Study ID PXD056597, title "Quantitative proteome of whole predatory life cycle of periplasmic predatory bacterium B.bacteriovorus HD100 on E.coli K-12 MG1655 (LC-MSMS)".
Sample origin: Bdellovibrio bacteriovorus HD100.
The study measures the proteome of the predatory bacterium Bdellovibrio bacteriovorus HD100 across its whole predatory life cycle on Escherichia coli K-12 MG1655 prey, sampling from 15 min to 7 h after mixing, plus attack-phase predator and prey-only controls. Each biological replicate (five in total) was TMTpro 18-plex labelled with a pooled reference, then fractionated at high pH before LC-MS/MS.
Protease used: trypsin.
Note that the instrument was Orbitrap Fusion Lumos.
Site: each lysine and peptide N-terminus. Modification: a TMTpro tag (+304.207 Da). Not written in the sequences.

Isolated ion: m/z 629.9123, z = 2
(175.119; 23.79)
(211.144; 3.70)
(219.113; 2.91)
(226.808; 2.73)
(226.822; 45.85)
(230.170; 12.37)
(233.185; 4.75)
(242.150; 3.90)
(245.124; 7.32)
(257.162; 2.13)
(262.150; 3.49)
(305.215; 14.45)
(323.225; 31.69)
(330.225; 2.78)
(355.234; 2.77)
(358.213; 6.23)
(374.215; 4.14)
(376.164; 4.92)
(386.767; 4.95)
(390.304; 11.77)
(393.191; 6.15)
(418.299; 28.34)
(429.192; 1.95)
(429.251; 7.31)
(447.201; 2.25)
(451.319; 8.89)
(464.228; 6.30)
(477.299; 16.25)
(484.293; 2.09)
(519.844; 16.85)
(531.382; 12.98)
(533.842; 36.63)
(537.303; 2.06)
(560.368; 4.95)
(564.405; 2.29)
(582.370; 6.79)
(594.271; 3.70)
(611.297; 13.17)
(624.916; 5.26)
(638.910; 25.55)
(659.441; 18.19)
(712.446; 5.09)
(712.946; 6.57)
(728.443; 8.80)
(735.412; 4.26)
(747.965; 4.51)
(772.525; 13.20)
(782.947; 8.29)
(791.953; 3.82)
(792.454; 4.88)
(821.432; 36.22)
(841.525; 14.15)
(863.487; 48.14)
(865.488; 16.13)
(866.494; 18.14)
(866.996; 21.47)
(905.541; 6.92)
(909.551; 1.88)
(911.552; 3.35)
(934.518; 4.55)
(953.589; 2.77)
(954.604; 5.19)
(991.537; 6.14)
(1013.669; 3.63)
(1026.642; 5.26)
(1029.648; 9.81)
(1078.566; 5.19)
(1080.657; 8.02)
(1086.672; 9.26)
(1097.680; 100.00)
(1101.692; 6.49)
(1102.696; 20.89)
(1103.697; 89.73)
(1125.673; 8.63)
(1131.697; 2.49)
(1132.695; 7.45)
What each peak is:
175.12: y1 +R
374.22: y3 +QA
728.44: y6 +QIL
841.53: y7 +I
418.30: b1 +L
531.38: b2 +I
659.44: b3 +Q
772.53: b4 +I
1013.67: b6 +LQ
390.30: a1
305.22: whole tag
Match: LIQILQAR
Est. probability: 90%
PTMs: only the fixed ones
Formula: C51[13C]7H104N14[15N]2O14
Calculated monoisotopic mass: 1257.8093 Da
Bond coverage: 7 of 7
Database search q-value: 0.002
Protein match: Lipoprotein (Bd0813, Q6MPN5)
Position in protein: 226-233
Measured neutral mass: 1257.810 Da
Order not fixed by the main ion series: none